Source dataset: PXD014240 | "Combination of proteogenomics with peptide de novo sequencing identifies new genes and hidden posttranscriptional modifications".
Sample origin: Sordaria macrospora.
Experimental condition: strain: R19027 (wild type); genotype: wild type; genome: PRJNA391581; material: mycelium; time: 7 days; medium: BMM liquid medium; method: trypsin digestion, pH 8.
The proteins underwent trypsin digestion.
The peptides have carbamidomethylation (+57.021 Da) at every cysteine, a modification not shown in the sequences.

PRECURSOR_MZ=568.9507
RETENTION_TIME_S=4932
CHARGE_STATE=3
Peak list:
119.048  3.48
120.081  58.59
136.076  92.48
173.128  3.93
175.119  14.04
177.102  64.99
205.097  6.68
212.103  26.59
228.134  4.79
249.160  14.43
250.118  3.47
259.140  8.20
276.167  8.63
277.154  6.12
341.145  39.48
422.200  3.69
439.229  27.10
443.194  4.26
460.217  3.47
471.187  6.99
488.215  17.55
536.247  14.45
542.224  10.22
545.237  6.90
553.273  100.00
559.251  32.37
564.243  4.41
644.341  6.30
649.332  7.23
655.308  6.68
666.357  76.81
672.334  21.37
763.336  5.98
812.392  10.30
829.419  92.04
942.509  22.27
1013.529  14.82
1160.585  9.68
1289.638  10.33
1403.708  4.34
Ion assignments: 175.119 y(1)+, 276.167 y(2)+, 439.229 y(3)+, 553.273 y(4)+, 666.357 y(5)+, 829.419 y(6)+, 942.509 y(7)+, 1013.529 y(8)+, 1289.638 y(10)+, 1403.708 y(11)+, 205.097 b(2)+, 545.237 b(5)+, 763.336 b(7)+, 259.140 y(2)-NH3+, 422.200 y(3)-NH3+, 536.247 y(4)-NH3+, 649.332 y(5)-NH3+, 812.392 y(6)-NH3+, 177.102 a(2)+, 212.103 internal PN, 228.134 internal LN, 249.160 internal IY-CO, 277.154 internal IY, 341.145 internal PNE, 488.215 internal FPNE, 559.251 internal PNEFA, 672.334 internal PNEFAI, 120.081 immonium F, 136.076 immonium Y
Proposed peptide: GFPNEFAIYLNYTR
Confidence: 99%
Mass error: -0.3 ppm
Cleavages seen: 12 of 13
Protein's organism: Sordaria macrospora